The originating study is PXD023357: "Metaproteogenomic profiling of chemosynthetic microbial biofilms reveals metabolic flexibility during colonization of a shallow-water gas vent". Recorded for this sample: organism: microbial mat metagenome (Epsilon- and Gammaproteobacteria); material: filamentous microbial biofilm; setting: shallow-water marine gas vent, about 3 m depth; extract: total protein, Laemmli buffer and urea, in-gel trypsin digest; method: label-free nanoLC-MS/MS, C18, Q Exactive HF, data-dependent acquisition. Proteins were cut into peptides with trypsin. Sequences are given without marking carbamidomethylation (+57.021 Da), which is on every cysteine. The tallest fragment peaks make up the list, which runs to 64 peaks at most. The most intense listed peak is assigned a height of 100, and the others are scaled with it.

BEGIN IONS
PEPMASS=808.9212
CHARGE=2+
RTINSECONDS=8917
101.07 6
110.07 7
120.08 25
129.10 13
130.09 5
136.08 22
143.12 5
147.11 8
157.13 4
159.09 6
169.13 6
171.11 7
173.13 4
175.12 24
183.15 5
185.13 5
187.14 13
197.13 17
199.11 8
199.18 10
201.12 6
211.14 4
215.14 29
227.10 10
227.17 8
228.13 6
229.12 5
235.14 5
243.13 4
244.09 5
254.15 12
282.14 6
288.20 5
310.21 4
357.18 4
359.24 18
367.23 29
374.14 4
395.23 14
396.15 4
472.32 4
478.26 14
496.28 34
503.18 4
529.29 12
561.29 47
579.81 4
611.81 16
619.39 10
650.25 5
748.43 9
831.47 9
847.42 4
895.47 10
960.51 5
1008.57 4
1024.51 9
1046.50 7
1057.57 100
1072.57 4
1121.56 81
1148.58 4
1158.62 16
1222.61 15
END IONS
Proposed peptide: [Gln->pyro-Glu]-QGIITPEM[Oxidation]EFIAIR
Estimated probability: 50%
Runners-up: [Gln->pyro-Glu]-QGIITPEM[Oxidation]EFIALR (50%)
The sequence fits with Ile and with Leu.
Observed mass: 1615.828 Da
Peaks accounted for, taking the likeliest candidate: {"101.07": "imm(Q)", "120.08": "imm(F)", "143.12": "internal GI-CO", "157.13": "internal IA-CO", "171.11": "internal GI", "175.12": "y_1", "185.13": "internal IA", "187.14": "internal IT-CO", "197.13": "internal IT-H2O", "199.11": "internal TP", "199.18": "internal II-CO", "215.14": "internal IT", "227.10": "internal PE", "227.17": "internal II", "254.15": "a_3", "282.14": "b_3", "288.20": "y_2", "359.24": "y_3", "367.23": "a_4", "374.14": "internal PEM[Oxidation]", "395.23": "b_4", "472.32": "y_4", "478.26": "b_5-H2O", "496.28": "b_5", "503.18": "internal PEM[Oxidation]E", "529.29": "y_9-CH4SO(2+)", "561.29": "y_9(2+)", "579.81": "y_10-CH4SO(2+)", "611.81": "y_10(2+)", "619.39": "y_5", "650.25": "internal PEM[Oxidation]EF", "748.43": "y_6", "831.47": "y_7-CH4SO", "895.47": "y_7", "960.51": "y_8-CH4SO", "1024.51": "y_8", "1057.57": "y_9-CH4SO", "1121.56": "y_9", "1158.62": "y_10-CH4SO", "1222.61": "y_10"}